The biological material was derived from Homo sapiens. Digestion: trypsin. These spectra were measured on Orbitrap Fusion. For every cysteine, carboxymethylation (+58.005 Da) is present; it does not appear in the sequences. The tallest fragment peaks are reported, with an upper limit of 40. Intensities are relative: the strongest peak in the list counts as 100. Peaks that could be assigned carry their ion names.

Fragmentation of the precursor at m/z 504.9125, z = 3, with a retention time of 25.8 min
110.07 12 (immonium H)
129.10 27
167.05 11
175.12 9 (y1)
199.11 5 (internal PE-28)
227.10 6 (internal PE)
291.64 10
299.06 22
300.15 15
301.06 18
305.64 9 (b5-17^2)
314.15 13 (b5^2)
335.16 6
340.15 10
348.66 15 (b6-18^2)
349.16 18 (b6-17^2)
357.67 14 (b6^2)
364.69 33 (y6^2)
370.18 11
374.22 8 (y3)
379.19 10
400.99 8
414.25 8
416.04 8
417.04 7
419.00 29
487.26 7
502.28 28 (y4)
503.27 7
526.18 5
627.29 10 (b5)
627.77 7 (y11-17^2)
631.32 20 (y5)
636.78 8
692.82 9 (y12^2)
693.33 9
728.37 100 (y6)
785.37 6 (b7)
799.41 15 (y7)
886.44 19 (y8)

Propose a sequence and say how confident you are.
KICSHSAPEQQAR
Chance of being right: 0.99
Other contenders: none in contention

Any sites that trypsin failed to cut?
1 (after K1).